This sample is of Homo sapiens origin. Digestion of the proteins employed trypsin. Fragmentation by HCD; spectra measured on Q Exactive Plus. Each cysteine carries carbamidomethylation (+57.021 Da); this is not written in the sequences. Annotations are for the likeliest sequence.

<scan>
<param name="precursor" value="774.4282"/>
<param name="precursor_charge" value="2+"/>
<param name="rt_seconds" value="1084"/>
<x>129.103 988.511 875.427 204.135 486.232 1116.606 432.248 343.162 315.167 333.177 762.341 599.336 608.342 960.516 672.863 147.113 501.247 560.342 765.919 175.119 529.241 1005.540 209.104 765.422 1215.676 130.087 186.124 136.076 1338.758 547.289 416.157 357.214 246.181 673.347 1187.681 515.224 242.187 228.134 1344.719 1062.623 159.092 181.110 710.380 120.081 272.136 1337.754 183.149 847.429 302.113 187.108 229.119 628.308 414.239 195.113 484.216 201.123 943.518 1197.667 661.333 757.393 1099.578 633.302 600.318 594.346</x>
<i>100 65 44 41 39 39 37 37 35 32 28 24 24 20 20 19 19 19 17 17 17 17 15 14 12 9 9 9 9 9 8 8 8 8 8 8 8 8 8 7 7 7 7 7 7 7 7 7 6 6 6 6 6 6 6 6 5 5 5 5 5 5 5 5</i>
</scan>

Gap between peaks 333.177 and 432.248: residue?
Subtraction gives 99.071, which matches the residue mass of valine (V) (99.068).

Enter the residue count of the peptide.
A total of 13 residues.

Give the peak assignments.
129.103 [y1-H2O+], 988.511 [b8+], 875.427 [b7+], 204.135 [y2+], 486.232 [b4+], 1116.606 [b9+], 432.248 [y4+], 315.167 [y3-H2O+], 333.177 [y3+], 762.341 [b6+], 599.336 [b10-H2O++], 608.342 [b10++], 960.516 [a8+], 672.863 [b11++], 147.113 [y1+], 560.342 [y5+], 765.919 [prec-NH3++], 765.422 [prec-H2O++], 1215.676 [b10+], 130.087 [y1-NH3+], 186.124 [y2-H2O+], 357.214 [int KVE], 1187.681 [a10+], 242.187 [int IK], 1344.719 [b11+], 1062.623 [y9+], 120.081 [imm. F], 272.136 [b2+], 847.429 [a7+], 187.108 [y2-NH3+], 229.119 [int VE], 414.239 [y4-H2O+], 201.123 [int VE-CO], 1197.667 [b10-H2O+], 1099.578 [b9-NH3+], 633.302 [b5+]

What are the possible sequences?
RDVDFELIKVEGK (0.99)